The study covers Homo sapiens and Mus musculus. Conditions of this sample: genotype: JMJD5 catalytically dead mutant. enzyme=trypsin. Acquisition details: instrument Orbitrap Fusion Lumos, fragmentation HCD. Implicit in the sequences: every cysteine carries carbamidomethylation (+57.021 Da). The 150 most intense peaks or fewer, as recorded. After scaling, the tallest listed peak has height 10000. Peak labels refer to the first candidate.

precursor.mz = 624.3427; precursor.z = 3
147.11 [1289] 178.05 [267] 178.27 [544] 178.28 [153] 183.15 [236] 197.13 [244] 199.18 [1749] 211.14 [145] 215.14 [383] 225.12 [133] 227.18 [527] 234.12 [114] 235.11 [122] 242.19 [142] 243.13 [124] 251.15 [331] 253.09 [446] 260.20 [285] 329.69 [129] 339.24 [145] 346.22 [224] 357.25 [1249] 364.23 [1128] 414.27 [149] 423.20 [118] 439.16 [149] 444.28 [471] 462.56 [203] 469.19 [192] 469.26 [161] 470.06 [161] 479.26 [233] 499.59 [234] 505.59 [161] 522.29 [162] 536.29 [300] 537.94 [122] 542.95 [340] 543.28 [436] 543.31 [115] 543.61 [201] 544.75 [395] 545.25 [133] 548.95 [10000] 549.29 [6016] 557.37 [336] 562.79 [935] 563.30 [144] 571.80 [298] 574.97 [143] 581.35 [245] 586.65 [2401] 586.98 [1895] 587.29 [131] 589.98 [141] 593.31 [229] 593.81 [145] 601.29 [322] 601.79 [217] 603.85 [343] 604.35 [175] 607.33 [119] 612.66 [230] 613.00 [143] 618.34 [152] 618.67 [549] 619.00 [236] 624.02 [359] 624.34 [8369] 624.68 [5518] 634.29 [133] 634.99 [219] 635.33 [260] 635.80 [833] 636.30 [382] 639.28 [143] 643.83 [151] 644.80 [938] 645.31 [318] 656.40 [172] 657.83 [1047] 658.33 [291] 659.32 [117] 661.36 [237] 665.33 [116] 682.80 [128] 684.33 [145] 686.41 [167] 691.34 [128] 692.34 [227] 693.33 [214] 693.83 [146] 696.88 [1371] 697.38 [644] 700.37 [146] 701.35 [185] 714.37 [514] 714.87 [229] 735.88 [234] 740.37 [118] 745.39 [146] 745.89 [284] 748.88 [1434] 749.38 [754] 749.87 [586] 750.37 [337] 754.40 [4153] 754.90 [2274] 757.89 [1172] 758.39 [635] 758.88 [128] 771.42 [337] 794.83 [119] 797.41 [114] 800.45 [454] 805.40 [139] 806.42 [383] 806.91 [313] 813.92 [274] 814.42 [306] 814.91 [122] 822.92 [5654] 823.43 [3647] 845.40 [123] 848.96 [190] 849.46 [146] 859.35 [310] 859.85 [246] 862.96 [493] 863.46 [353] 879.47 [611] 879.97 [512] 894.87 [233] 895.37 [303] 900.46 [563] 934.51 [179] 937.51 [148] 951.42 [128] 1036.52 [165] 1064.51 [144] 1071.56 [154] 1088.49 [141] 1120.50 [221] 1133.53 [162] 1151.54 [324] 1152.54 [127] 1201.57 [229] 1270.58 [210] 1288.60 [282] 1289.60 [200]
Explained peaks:
  147.11 y1 +K
  260.20 y2 +L
  357.25 y3 +P
  444.28 y4 +S
  557.37 y5 +L
  686.41 y6 +E
  800.45 y7 +N
  937.51 y8 +H
  469.26 y8++
  603.85 y10++ +RI
  661.36 y11++ +D
  696.88 y12++ +A
  754.40 y13++ +D
  822.92 y14++ +H
  548.95 y14+++
  879.47 y15++ +L
  586.65 y15+++
  227.18 b2 +IL
  364.23 b3 +H
  479.26 b4 +D
  665.33 b6 +AD
  934.51 b8 +RI
  1071.56 b9 +H
  536.29 b9++
  593.31 b10++ +N
  657.83 b11++ +E
  714.37 b12++ +L
  757.89 b13++ +S
  806.42 b14++ +P
  862.96 b15++ +L
  242.19 y2-H2O
  339.24 y3-H2O
  745.39 y13-H2O++
  745.89 y13-NH3++
  813.92 y14-H2O++
  814.42 y14-NH3++
  346.22 b3-H2O
  748.88 b13-H2O++
  797.41 b14-H2O++
  199.18 a2
  618.34 prec-H2O+++
  618.67 prec-NH3+++
  624.34 prec+++
  183.15 int(PL-CO)
  211.14 int(PL)
  215.14 int(EL-CO)
  225.12 int(EL-H2O)
  243.13 int(EL)
  251.15 int(LH)
  253.09 int(HD)
  439.16 int(HDAD)
  549.29 y14+++ isotope
  586.98 y15+++ isotope
  593.81 b10++ isotope
  604.35 y10++ isotope
  624.68 prec+++ isotope
  658.33 b11++ isotope
  697.38 y12++ isotope
  714.87 b12++ isotope
  749.38 b13-H2O++ isotope
  754.90 y13++ isotope
  758.39 b13++ isotope
  806.91 b14++ isotope
  814.91 y14-NH3++ isotope
  823.43 y14++ isotope
  863.46 b15++ isotope
  879.97 y15++ isotope
Possible sequences:
- ILHDADRIHNELSPLK [near certain, 99%]
Modified residues: none | Chemical formula: C82H135N25O25 | Precursor error: +0.1 ppm | Intensity explained: 79% | Bonds covered: 14 of 15 | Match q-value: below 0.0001